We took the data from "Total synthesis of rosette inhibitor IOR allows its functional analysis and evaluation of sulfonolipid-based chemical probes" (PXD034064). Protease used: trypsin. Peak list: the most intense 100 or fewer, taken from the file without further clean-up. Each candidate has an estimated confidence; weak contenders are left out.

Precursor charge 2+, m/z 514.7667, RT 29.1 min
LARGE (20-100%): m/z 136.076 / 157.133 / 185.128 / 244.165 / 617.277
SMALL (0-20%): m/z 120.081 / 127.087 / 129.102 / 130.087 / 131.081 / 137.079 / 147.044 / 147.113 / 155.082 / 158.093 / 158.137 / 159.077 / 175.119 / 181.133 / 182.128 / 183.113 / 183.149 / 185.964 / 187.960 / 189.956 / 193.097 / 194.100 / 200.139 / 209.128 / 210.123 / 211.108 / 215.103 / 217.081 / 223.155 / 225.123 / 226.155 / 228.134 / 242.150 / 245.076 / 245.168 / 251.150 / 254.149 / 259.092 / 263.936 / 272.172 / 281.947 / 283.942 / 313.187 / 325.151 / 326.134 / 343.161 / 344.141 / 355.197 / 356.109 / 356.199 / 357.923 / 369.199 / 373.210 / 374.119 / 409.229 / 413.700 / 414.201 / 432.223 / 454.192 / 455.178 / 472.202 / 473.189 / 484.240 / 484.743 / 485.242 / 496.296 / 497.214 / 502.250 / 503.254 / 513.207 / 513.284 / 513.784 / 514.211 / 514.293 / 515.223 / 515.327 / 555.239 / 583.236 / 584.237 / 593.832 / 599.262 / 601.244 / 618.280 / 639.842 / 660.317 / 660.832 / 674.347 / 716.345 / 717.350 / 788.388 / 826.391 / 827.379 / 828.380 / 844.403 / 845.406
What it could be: {"AIQVDEEPK": "99%"}
PTMs: none
Molecular formula: C44H73N11O17
Calculated monoisotopic mass: 1027.5186 Da
Mass error: +0.2 ppm
Matched intensity: 62%
Bond coverage: 7 of 8
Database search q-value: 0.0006
Measured neutral mass: 1027.519 Da
Residues the ladder does not order: A1-I2
Peaks accounted for: a2 at 157.133; y2 at 244.165; y5 at 617.277; b2 at 185.128; y6 at 716.345; y7-H2O++ at 413.700; y3-H2O at 355.197; y7 at 844.403; y7-NH3 at 827.379; y2-H2O at 226.155; y4 at 502.250; y1-H2O at 129.102; int(DE) at 245.076; int(QV-CO) at 200.139; b3 at 313.187; y1 at 147.113; y4-H2O at 484.240; y2 iso1 at 245.168; a2 iso1 at 158.137; y7-H2O at 826.391; y7-H2O++ iso1 at 414.201; y7 iso1 at 845.406; int(DEE) at 374.119; y6 iso1 at 717.350; y7-NH3 iso1 at 828.380; y5 iso1 at 618.280; int(QV) at 228.134; y3 at 373.210; int(IQ) at 242.150; y1-NH3 at 130.087; int(DEE-H2O) at 356.109; y4 iso1 at 503.254; int(VD) at 215.103; int(EE) at 259.092; int(QVDE) at 472.202; int(DE-CO) at 217.081; int(QVD) at 343.161; y5-H2O at 599.262; y3-H2O iso1 at 356.199; int(VDEE) at 473.189; y4-H2O iso1 at 485.242